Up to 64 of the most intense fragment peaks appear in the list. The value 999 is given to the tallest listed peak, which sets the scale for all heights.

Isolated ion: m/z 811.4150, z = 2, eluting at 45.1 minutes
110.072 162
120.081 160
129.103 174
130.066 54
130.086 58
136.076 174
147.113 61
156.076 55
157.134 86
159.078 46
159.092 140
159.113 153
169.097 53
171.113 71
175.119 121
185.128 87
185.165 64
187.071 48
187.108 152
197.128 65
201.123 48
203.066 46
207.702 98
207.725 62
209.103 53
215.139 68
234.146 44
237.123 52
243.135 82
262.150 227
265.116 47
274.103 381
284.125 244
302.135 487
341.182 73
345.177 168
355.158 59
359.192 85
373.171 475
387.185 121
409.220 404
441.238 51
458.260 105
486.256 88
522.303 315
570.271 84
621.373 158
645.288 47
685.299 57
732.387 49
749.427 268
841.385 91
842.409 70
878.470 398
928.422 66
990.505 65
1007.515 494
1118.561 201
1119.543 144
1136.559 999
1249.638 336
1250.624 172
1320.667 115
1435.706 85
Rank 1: VSDAIEEEQVLFSR - 0.90
Calculated mass: 1620.7995 Da
Mass error: +9.8 ppm
Cleavages seen: 12 of 13
Observed mass: 1620.815 Da
Order taken from the database: V1-S2
Marked peaks:
110.072 162 ?
120.081 160 imm(F)
129.103 174 ?
130.066 54 ?
130.086 58 ?
136.076 174 ?
147.113 61 ?
156.076 55 ?
157.134 86 int AI-CO
159.078 46 int DA-CO
159.092 140 ?
159.113 153 a2
169.097 53 b2-H2O
171.113 71 ?
175.119 121 y1
185.128 87 int AI
185.165 64 ?
187.071 48 int DA
187.108 152 b2
197.128 65 ?
201.123 48 ?
203.066 46 int SD
207.702 98 ?
207.725 62 ?
209.103 53 ?
215.139 68 int IE-CO
234.146 44 ?
237.123 52 ?
243.135 82 int IE
262.150 227 y2
265.116 47 ?
274.103 381 int SDA
284.125 244 b3-H2O
302.135 487 b3
341.182 73 ?
345.177 168 a4
355.158 59 b4-H2O
359.192 85 ?
373.171 475 b4
387.185 121 int SDAI
409.220 404 y3
441.238 51 ?
458.260 105 a5
486.256 88 b5
522.303 315 y4
570.271 84 ?
621.373 158 y5
645.288 47 ?
685.299 57 ?
732.387 49 ?
749.427 268 y6
841.385 91 ?
842.409 70 ?
878.470 398 y7
928.422 66 ?
990.505 65 ?
1007.515 494 y8
1118.561 201 ?
1119.543 144 y9-NH3
1136.559 999 y9
1249.638 336 y10
1250.624 172 ?
1320.667 115 y11
1435.706 85 y12

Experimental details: Enzyme used for proteolysis: trypsin. Measured on Q Exactive (HCD).